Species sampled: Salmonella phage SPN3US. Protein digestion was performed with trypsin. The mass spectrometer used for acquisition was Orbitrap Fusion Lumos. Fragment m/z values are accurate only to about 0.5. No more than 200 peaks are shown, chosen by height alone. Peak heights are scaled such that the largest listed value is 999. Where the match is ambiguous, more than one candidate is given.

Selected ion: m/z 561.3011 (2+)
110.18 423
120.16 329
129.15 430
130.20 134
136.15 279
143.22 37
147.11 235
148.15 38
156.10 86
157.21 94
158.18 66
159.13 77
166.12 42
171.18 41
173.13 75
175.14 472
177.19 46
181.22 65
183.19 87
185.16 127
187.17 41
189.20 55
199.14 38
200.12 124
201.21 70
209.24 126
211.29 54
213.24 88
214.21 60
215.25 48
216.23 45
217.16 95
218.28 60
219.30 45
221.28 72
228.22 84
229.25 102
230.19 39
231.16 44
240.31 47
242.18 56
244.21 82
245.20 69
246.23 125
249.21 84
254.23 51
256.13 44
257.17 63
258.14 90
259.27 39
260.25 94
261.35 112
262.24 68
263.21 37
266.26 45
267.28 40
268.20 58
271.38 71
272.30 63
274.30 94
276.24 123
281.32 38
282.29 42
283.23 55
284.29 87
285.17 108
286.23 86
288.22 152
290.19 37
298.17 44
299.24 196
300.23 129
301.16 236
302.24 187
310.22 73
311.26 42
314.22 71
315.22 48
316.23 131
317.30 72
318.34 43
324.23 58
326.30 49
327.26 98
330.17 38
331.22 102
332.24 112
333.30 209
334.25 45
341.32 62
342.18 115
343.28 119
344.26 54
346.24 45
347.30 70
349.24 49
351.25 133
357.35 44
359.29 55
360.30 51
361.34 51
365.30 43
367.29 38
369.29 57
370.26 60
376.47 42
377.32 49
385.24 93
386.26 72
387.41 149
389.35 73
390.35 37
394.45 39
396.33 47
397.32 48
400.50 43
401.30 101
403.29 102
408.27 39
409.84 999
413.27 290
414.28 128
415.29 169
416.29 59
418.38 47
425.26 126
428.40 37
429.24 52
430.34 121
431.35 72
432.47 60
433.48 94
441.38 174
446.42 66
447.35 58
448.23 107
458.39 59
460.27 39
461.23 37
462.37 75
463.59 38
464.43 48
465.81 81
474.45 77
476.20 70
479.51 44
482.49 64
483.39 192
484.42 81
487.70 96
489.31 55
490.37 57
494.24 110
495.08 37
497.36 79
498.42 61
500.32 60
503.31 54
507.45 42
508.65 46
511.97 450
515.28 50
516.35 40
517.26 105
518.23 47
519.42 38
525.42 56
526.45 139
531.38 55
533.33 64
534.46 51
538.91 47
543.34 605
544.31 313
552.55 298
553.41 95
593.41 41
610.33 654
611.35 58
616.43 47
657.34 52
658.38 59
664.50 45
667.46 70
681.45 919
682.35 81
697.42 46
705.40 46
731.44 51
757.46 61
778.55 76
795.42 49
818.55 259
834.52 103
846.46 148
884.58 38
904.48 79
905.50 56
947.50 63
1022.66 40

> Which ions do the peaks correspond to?
175.14 [y1 +R]; 288.22 [y2 +I]; 425.26 [y3 +H]; 610.33 [y5 +GQ]; 681.45 [y6 +A]; 818.55 [y7 +H]; 409.84 [y7++]; 483.39 [y8++ +F]; 511.97 [y9++ +G]; 157.21 [b2 +VG]; 441.38 [b4 +FH]; 697.42 [b7 +AGQ]; 834.52 [b8 +H]; 494.24 [b5-H2O]; 129.15 [a2]; 276.24 [a3]; 413.27 [a4]; 552.55 [prec-H2O++]; 110.18 [immonium H]; 120.16 [immonium F]; 495.08 [b5-H2O M+1]; 611.35 [y5 M+1]; 682.35 [y6 M+1]

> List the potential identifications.
VGFHAGQHIR (almost certain, 99%)

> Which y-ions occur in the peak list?
y1, y2, y3, y5, y6, y7, y8 and y9.